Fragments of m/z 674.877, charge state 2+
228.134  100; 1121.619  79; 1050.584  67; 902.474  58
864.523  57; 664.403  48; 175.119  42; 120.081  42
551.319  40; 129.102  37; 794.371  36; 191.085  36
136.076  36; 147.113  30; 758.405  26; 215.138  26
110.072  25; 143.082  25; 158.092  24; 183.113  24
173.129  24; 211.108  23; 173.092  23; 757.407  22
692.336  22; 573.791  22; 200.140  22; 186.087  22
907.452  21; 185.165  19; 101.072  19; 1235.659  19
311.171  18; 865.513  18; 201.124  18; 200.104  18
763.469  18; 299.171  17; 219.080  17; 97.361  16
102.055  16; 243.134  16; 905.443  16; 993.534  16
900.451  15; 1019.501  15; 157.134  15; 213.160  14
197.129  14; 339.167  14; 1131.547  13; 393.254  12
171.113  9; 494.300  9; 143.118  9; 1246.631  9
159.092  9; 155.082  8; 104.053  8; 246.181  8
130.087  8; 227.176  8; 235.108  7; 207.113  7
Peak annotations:
Imm-E 102.055
Imm-F 120.081
y1-H2O 129.102
y1-NH3 130.087
y1 147.113
a2 200.140
b2-NH3 211.108
b2 228.134
y2 246.181
b3 299.171
b4-NH3 339.167
y3 393.254
y4 494.300
y5 551.319
y6 664.403
y7 763.469
y8 864.523
y10 1050.584
y11 1121.619
y12 1235.659
Candidates, best first: {"INAGETVIGTFVK": "very strong, 99%"}
PTMs: none
Formula: C61H101N15O19
Share of listed intensity explained: 43%
Cleavages seen: 11 of 12
Source protein: HpcH/HpaI aldolase (Pden_3485, A1B7R1)
Residues: 8-20
Taxon: Paracoccus denitrificans
Residues whose order the peaks leave open: G4-E5

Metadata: In terms of species, the sample is from Paracoccus denitrificans SD1. Recorded for this sample: material: cells. Digestion: trypsin. The spectra come from Orbitrap Exploris 480, and fragmentation was by HCD.